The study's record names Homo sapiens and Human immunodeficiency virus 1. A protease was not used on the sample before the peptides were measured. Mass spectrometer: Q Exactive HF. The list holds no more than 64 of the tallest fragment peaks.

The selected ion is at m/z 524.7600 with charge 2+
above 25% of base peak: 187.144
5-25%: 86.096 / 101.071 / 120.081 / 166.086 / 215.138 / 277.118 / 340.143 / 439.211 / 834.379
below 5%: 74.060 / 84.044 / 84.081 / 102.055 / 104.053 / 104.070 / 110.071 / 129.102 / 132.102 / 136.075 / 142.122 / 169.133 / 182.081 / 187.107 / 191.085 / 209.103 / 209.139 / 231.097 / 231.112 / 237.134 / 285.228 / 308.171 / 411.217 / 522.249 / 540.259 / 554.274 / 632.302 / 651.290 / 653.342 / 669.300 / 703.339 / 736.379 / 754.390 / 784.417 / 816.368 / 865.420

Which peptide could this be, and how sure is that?
TIMAHVTEF
Reliability: 0.99

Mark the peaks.
y1 +F 166.09, y5 632.30, y6 +A 703.34, y7 +M 834.38, b2 +TI 215.14, b5 +MAH 554.27, b6 +V 653.34, b7 +T 754.39, y2-H2O 277.12, y7-H2O 816.37, b7-H2O 736.38, b8-H2O 865.42, a1 74.06, a2 187.14, AH internal 209.10, HV-CO internal 209.14, TE internal 231.10, HV internal 237.13, AHV internal 308.17, MAH internal 340.14, MAHV internal 439.21, imm E-H2O 84.04, imm L/I 86.10, imm E 102.06, imm M 104.05, imm H 110.07, imm F 120.08